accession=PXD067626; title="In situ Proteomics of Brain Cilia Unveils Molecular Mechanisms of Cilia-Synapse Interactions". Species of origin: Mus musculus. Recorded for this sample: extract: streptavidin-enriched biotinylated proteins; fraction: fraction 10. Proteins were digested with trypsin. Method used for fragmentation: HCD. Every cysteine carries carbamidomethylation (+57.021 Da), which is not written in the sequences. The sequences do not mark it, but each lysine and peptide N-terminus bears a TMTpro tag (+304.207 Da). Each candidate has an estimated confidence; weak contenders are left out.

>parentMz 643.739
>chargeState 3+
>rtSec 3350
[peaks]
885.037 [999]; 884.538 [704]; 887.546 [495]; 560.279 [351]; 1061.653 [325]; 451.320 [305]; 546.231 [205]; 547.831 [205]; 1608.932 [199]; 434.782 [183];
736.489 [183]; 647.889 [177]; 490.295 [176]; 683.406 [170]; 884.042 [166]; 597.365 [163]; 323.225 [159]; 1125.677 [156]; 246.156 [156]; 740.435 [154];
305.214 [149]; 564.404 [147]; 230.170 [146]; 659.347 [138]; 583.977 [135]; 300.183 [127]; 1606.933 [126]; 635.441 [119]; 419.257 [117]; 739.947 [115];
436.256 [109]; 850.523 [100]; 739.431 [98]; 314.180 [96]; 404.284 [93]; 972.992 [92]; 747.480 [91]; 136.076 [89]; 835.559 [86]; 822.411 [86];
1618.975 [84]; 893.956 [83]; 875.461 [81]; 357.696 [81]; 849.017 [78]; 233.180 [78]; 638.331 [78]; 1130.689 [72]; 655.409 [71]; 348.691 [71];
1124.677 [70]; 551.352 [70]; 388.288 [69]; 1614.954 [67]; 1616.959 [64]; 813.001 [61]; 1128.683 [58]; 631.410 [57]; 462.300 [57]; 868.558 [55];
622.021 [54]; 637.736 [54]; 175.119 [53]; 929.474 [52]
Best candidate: MKPEVTALK (confidence 99%)
Modified residues: only the fixed ones; Monoisotopic mass: 1928.1950 Da; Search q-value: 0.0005; Protein match: Ethanolamine kinase 1 (Etnk1, Q9D4V0); Residues: 352-360; Observed mass: 1928.195 Da
Explained peaks: y1+ at 451.320, y2+ at 564.404, y3+ at 635.441, y4+ at 736.489, y5+ at 835.559, y7+ at 1061.653, y8++ at 747.480, b1+ at 436.256, b2+ at 868.558, b2++ at 434.782, b4++ at 547.831, b5++ at 597.365, b6++ at 647.889, b7++ at 683.406, b8++ at 739.947, p-H2O+++ at 637.736, whole tag at 305.214